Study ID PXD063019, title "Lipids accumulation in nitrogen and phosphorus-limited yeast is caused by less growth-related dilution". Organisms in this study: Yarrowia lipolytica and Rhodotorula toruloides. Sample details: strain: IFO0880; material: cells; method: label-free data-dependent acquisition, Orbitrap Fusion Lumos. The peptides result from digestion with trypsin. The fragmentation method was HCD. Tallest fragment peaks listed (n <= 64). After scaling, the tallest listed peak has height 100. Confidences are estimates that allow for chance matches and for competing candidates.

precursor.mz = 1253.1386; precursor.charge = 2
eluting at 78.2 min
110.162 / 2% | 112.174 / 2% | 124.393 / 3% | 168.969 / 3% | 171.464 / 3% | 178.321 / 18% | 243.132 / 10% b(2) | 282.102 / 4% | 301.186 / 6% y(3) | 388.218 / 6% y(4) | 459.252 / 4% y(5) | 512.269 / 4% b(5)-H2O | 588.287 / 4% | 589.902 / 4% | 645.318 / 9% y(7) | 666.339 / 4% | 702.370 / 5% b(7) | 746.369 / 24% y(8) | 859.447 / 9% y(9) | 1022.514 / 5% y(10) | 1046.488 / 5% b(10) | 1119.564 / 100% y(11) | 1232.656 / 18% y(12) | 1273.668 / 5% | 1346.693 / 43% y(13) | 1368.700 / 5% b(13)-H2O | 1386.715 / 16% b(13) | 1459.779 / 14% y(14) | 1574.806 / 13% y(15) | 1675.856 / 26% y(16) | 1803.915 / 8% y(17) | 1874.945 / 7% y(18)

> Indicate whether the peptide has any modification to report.
No, there is none to report.

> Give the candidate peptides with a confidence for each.
1) IELSSTAQTDINLPYITADASGPK (prob. 99%)

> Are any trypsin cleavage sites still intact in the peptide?
None were missed.

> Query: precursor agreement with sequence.
-0.8 ppm, based on a calculated m/z of 1253.1396.

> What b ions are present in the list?
b2, b7, b10 and b13.